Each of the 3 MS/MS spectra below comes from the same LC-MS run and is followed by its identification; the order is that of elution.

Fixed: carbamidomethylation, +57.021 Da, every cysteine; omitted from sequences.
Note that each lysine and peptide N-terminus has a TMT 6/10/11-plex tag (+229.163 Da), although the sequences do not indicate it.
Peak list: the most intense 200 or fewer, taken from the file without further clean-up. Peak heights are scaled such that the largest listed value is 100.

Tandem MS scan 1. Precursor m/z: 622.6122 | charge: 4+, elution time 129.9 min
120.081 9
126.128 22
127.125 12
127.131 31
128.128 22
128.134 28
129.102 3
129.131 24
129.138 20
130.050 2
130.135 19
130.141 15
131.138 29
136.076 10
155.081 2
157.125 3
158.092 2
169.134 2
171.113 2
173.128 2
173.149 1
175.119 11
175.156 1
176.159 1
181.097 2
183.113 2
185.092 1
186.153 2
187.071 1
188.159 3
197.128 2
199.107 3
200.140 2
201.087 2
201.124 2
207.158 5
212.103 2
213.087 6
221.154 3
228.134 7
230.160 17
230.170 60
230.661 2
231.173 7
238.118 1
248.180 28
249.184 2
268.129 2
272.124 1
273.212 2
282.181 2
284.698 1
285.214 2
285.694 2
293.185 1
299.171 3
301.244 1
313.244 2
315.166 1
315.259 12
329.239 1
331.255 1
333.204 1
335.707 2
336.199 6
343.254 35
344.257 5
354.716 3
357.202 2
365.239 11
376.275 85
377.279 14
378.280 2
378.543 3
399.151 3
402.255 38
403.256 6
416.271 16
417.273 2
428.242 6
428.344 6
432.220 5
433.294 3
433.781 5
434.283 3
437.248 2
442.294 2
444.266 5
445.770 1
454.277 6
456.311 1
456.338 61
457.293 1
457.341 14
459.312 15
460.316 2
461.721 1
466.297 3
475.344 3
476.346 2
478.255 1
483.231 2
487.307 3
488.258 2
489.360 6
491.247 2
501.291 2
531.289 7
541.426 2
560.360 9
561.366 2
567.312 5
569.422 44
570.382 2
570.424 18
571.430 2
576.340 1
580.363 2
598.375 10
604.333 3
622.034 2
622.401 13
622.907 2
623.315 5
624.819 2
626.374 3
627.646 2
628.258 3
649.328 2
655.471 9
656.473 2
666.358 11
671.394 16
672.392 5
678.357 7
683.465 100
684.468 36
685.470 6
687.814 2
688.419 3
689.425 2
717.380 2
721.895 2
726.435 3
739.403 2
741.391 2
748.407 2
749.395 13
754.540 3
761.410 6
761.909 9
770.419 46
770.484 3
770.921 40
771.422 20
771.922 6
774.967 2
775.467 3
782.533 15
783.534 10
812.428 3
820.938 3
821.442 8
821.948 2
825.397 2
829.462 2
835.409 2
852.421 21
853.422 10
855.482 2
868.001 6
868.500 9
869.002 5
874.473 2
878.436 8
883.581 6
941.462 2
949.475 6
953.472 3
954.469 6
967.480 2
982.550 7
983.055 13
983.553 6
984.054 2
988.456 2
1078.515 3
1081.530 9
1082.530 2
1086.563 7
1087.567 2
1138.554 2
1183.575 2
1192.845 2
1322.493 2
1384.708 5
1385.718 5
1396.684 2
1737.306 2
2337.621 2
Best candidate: LLLNVTPTVRPDADQM[+15.9949]TK at M+1
Certainty: 0.90
Lower-ranked matches: none found
Backbone bonds with an ion: 9 of 17
Protein: SCY1-like protein 2 (SCYL2, Q6P3W7)
Protein's organism: Homo sapiens
Observed mass: 2486.420 Da (M+1 peak)
Order taken from the database: P7-D12, A13-D14, Q15-T17
Annotation: 683.47 is b4; 376.28 is y1; 456.34 is b2; 230.17 is whole tag; 569.42 is b3; 684.47 is b4 13C; 343.25 is b1; 127.13 is tag reporter; 131.14 is tag reporter; 128.13 is tag reporter; 129.13 is tag reporter; 126.13 is tag reporter; 128.13 is tag reporter; 129.14 is tag reporter; 130.14 is tag reporter; 570.42 is b3 13C; 230.16 is y2-H2O²⁺; 130.14 is tag reporter; 782.53 is b5; 459.31 is y2-H2O; 457.34 is b2 13C; 377.28 is y1 13C; 315.26 is a1; 127.13 is tag reporter; 666.36 is int PTVRPD; 783.53 is b5 13C; 560.36 is y3-CH4SO; 868.50 is b14²⁺ 13C; 655.47 is a4; 231.17 is whole tag 13C; 228.13 is int LN; 1086.56 is y8-CH4SO; 213.09 is int PD; 428.34 is a2; 868.00 is b14²⁺; 883.58 is b6; 454.28 is int PTVR; 685.47 is b4 13C2; 344.26 is b1 13C; 869.00 is b14²⁺ 13C2; 775.47 is b12²⁺ 13C; 754.54 is a5; 688.42 is y4-CH4SO; 199.11 is int TP; 399.15 is int PDAD; 571.43 is b3 13C2; 201.12 is int VT; 460.32 is y2-H2O 13C; 171.11 is int TP-CO; 689.43 is y4-CH4SO 13C; 1087.57 is y8-CH4SO 13C; 774.97 is b12²⁺; 656.47 is a4 13C; 561.37 is y3-CH4SO 13C; 181.10 is int TP-H2O; 230.66 is y2-H2O²⁺ 13C; 541.43 is a3; 378.28 is y1 13C2; 200.14 is int LN-CO; 173.13 is int VT-CO; 183.11 is int VT-H2O; 315.17 is int NVT; 185.09 is int PD-CO; 187.07 is int DA

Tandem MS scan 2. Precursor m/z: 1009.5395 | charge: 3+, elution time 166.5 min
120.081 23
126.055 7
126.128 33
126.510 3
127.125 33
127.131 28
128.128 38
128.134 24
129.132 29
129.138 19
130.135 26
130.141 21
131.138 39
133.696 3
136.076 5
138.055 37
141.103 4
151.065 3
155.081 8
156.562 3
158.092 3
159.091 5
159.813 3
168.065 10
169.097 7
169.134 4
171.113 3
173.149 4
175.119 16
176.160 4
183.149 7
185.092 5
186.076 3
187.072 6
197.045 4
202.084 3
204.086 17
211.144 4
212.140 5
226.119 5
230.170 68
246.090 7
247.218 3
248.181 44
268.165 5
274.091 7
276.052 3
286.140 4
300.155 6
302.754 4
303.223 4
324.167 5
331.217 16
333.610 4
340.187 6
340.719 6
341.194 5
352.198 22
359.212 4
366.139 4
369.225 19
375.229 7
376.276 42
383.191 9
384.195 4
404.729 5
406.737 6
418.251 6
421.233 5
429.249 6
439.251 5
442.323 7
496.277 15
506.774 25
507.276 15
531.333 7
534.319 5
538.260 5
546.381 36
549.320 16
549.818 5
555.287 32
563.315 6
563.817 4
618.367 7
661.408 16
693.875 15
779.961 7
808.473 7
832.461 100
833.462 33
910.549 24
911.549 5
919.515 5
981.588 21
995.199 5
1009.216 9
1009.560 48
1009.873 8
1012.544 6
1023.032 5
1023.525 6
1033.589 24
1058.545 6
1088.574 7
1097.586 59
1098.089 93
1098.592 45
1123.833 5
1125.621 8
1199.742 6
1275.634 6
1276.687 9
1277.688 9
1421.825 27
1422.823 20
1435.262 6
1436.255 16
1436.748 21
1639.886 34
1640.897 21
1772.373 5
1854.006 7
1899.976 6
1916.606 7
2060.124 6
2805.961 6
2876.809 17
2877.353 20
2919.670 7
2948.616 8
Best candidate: TSLSVDPSRVDSMPLTEAPAFILPPR at M+1
Certainty: 0.90
Lower-ranked matches: none found
Backbone bonds with an ion: 11 of 25
Protein: Myosin light chain kinase, smooth muscle (MYLK, Q15746)
Protein's organism: Homo sapiens
Observed mass: 3025.597 Da (M+1 peak)
Order taken from the database: V5-D6, P7-D11, S12-M13, P14-E17, P19-L23
Annotation: 832.46 is b6; 1098.09 is y20²⁺ 13C; 230.17 is whole tag; 1097.59 is y20²⁺; 1098.59 is y20²⁺ 13C2; 131.14 is tag reporter; 128.13 is tag reporter; 1639.89 is y15; 127.13 is tag reporter; 126.13 is tag reporter; 833.46 is b6 13C; 555.29 is int PSRVD; 129.13 is tag reporter; 127.13 is tag reporter; 1421.83 is y13; 130.14 is tag reporter; 128.13 is tag reporter; 910.55 is y8; 120.08 is immonium F; 352.20 is y3-NH3; 130.14 is tag reporter; 1640.90 is y15 13C; 981.59 is y9; 1422.82 is y13 13C; 129.14 is tag reporter; 369.23 is y3; 175.12 is y1; 331.22 is b1; 693.88 is b11²⁺; 1009.22 is parent³⁺; 531.33 is b3; 618.37 is b4; 1088.57 is y20-H2O²⁺; 418.25 is b2; 1058.55 is b18²⁺; 429.25 is int PAFI; 1023.53 is b17²⁺ 13C; 1023.03 is b17²⁺; 341.19 is int PSR; 911.55 is y8 13C; 303.22 is a1; 158.09 is y1-NH3

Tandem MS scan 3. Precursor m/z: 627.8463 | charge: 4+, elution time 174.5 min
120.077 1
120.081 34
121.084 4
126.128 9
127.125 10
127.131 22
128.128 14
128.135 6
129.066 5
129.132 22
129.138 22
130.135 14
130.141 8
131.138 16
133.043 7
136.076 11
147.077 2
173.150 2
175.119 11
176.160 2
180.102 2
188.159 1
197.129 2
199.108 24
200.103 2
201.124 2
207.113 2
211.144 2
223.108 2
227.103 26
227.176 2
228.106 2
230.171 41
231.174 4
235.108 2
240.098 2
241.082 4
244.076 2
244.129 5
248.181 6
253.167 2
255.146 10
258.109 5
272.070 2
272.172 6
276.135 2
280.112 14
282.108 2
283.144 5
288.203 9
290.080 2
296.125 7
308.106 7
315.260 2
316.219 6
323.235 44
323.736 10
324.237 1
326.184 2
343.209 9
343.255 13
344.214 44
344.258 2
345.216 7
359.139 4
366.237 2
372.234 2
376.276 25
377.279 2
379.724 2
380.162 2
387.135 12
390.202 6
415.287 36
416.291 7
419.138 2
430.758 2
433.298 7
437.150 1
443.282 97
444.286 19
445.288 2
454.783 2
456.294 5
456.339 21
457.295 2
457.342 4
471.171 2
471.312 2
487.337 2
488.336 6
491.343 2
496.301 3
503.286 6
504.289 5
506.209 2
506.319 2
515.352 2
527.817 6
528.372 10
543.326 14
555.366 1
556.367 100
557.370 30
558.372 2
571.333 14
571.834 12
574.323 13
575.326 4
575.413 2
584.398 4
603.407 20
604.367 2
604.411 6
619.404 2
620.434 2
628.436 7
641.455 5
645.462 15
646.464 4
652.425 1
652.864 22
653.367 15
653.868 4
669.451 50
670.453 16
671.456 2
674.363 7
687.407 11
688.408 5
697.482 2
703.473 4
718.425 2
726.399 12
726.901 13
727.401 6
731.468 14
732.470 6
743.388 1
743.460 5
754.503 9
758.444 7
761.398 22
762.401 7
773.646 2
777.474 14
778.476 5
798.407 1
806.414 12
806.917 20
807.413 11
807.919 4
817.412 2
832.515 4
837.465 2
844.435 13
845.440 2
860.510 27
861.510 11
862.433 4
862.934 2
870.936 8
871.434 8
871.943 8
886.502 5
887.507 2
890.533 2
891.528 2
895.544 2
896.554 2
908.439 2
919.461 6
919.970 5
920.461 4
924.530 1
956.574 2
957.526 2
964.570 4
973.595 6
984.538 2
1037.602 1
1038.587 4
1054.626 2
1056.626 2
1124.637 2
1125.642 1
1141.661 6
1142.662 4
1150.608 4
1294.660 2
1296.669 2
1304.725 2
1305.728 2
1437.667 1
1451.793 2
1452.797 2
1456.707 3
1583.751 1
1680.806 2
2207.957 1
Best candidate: NVLLPECFYSFFDLRK at M+2
Certainty: 0.99
Lower-ranked matches: none found
Backbone bonds with an ion: 12 of 15
Protein: Epithelial splicing regulatory protein 1 (ESRP1, Q6NXG1)
Protein's organism: Homo sapiens
Observed mass: 2507.356 Da (M+2 peak)
Order taken from the database: F11-D13, L14-R15
Annotation: 556.37 is b3; 443.28 is b2; 669.45 is b4; 344.21 is b1; 323.24 is y3²⁺; 230.17 is whole tag; 415.29 is a2; 120.08 is immonium F; 557.37 is b3 13C; 227.10 is int PE; 376.28 is y1; 199.11 is int PE-CO; 652.86 is y8²⁺; 129.14 is tag reporter; 127.13 is tag reporter; 129.13 is tag reporter; 806.92 is y10²⁺ 13C; 444.29 is b2 13C; 131.14 is tag reporter; 670.45 is b4 13C; 653.37 is y8²⁺ 13C; 645.46 is y3; 128.13 is tag reporter; 571.33 is y7²⁺; 130.14 is tag reporter; 280.11 is int CF-CO; 726.90 is y9²⁺ 13C; 726.40 is y9²⁺; 387.14 is int PEC; 571.83 is y7²⁺ 13C; 806.41 is y10²⁺; 807.41 is y10²⁺ 13C2; 136.08 is immonium Y; 323.74 is y3²⁺ 13C; 528.37 is a3; 127.13 is tag reporter; 126.13 is tag reporter; 871.43 is y11²⁺ 13C; 130.14 is tag reporter; 870.94 is y11²⁺; 871.94 is y11²⁺ 13C2; 416.29 is a2 13C; 308.11 is int CF; 345.22 is b1 13C; 133.04 is immonium C(cam); 527.82 is y6²⁺; 1141.66 is y7; 316.22 is a1; 919.46 is y12²⁺; 128.14 is tag reporter; 727.40 is y9²⁺ 13C2; 919.97 is y12²⁺ 13C; 743.46 is y4-NH3; 641.46 is a4; 807.92 is y10²⁺ 13C3; 646.46 is y3 13C; 121.08 is immonium F 13C; 653.87 is y8²⁺ 13C2; 231.17 is whole tag 13C; 1142.66 is y7 13C; 515.35 is y2-NH3; 1305.73 is y8 13C; 1054.63 is y6; 558.37 is b3 13C2; 471.17 is int CFY; 890.53 is y5-NH3; 272.07 is int EC-H2O; 207.11 is int SF-CO; 895.54 is b6; 290.08 is int EC; 671.46 is b4 13C2; 227.18 is int LL; 377.28 is y1 13C; 228.11 is int PE 13C; 891.53 is y5-NH3 13C; 372.23 is y4-NH3²⁺; 1124.64 is y7-NH3; 445.29 is b2 13C2; 896.55 is b6 13C; 235.11 is int SF; 1452.80 is y9 13C; 211.14 is int LP; 1304.73 is y8; 1451.79 is y9; 419.14 is int ECF-H2O; 324.24 is y3²⁺ 13C2; 1037.60 is y6-NH3; 437.15 is int ECF; 1125.64 is y7-NH3 13C; 652.43 is b4-NH3

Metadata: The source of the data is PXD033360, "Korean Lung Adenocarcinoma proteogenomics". The sample comes from Homo sapiens. Conditions of this sample: material: lung tissue; clinical group: never-smoker lung adenocarcinoma without EGFR or ALK alteration; extract: tryptic peptides, high-pH reversed-phase fraction, global proteome; fraction: 3. Cleaved with trypsin. Fragmentation was carried out by HCD, with Q Exactive as the instrument.